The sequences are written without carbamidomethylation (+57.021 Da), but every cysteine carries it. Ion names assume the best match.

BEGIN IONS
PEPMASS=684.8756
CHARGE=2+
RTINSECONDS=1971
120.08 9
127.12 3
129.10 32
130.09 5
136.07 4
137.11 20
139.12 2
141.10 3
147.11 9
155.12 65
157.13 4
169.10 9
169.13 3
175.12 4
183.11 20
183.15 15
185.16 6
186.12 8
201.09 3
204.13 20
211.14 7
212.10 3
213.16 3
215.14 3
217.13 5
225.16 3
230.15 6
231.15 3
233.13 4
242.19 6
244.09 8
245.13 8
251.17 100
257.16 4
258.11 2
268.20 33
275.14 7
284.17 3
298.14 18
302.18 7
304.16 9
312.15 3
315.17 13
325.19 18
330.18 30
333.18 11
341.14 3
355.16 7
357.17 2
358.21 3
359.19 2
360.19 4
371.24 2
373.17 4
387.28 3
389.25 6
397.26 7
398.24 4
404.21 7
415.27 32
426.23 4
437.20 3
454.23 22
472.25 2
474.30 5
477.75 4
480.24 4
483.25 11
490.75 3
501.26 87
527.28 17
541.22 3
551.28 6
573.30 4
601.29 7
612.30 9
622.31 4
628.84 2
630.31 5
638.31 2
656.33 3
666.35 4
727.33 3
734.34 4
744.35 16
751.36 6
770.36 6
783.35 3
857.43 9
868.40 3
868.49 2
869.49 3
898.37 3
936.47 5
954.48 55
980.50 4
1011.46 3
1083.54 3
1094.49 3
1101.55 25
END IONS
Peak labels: y1 147.11 | y2 204.13 | y3 333.18 | y4 404.21 | y5 501.26 | y6 630.31 | y7 744.35 | y8 857.43 | y9 954.48 | y9^2+ 477.75 | y10 1101.55 | y10^2+ 551.28 | b2 268.20 | b3 415.27 | b7 868.49 | y1-H2O 129.10 | y1-NH3 130.09 | y2-H2O 186.12 | y3-H2O 315.17 | y5-H2O 483.25 | y6-H2O 612.30 | y7-NH3 727.33 | y9-H2O 936.47 | y10-H2O 1083.54 | b2-NH3 251.17 | b3-H2O 397.26 | b3-NH3 398.24 | b7-NH3^2+ 426.23 | a3 387.28 | internal PA-CO 141.10 | internal PA 169.10 | internal PI-CO 183.15 | internal AE 201.09 | internal PI 211.14 | internal FP-CO 217.13 | internal NE 244.09 | internal FP 245.13 | internal AEG 258.11 | internal EPA 298.14 | internal PIN 325.19 | internal NEP 341.14 | internal PAEG 355.16 | internal INE 357.17 | internal FPI 358.21 | internal PINE 454.23 | internal FPIN 472.25 | internal PINEPA 622.31 | imm(F) 120.08
Interpretation: [+26.0157]-IKFPINEPAEGK
Confidence: 80%
Other contenders: none of these - 20%
Precursor neutral mass: 1367.737 Da

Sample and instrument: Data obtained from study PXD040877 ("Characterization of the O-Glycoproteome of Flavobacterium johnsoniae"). The sample was obtained from Flavobacterium johnsoniae UW101. Experimental condition: strain: UW101; material: soluble fraction; extract: SDS-PAGE gel bands, trypsin digest. Proteins were proteolysed with trypsin. Instrument for these spectra: Orbitrap Fusion Lumos.